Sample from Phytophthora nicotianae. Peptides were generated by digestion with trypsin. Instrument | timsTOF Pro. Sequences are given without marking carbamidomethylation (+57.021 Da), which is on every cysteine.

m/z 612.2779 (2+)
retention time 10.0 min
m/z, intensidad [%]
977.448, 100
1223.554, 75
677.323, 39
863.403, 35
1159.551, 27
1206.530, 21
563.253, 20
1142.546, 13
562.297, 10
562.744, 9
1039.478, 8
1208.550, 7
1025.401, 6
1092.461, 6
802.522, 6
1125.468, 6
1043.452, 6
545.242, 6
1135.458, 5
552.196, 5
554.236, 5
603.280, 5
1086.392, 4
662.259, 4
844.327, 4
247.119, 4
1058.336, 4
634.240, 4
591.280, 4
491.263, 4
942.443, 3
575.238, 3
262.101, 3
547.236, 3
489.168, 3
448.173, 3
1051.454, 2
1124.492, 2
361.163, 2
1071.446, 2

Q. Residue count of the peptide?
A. 10 residues in total.

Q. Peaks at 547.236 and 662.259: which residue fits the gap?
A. Spacing 115.023 -> aspartate (D), residue mass 115.027.

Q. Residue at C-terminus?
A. Arginine [R].

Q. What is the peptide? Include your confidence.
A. VM[+15.9949]NWDAQTSR
Probability: 99%
Alternatives: -

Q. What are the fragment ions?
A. 491.263 is y4 | 547.236 is b4 | 554.236 is y9-NH3^2 | 562.297 is y5 | 562.744 is y9^2 | 603.280 is p-H2O^2 | 662.259 is b5 | 677.323 is y6 | 844.327 is b7-NH3 | 863.403 is y7 | 977.448 is y8 | 1124.492 is y9 | 1223.554 is p

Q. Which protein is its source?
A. Beta-galactosidase (L914_09199, W2NB21), residues 103 to 112; the same sequence is also encoded elsewhere (other genes: 5).

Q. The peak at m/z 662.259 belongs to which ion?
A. The peak at m/z 662.259 is assigned to b5, which represents the first 5 residues (VMNWD), charge 1+.